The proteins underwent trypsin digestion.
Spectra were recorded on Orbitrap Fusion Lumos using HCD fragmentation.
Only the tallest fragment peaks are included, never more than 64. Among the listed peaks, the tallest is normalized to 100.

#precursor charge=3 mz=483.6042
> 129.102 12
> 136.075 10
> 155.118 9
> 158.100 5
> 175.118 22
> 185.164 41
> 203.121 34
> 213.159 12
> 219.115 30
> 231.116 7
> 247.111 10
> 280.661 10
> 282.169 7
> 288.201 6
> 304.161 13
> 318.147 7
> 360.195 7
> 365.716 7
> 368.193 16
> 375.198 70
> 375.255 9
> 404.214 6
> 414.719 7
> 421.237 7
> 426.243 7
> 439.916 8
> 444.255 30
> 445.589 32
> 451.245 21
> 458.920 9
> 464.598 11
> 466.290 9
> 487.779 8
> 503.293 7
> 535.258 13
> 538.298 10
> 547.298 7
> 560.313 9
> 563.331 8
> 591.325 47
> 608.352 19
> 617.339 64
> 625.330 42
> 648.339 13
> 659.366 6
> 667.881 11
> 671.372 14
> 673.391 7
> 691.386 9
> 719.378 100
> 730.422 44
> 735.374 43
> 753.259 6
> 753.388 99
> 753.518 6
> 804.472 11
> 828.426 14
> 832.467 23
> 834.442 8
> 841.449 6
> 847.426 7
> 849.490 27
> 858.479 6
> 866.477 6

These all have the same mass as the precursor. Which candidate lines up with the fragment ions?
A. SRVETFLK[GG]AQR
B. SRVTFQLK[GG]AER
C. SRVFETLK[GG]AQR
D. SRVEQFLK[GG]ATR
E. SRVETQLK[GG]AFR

The answer is B.

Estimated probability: 99%
Identified fragments: b6 = 719.378, y3 = 375.198, y4 = 617.339, b5 = 591.325, y5 = 730.422, b4 = 444.255, b7 = 832.467, y1 = 175.118, y2 = 304.161, a7 = 804.472, a6 = 691.386, a5 = 563.331, y5^2+ = 365.716, b6^2+ = 360.195, b4-H2O = 426.243, y6-NH3 = 841.449, y6 = 858.479
Probably mixed in: VIQSYSIR (2+), giving b2 = 213.159, y2 = 288.201, y4 = 538.298, y5 = 625.330, y6 = 753.388, y7 = 866.477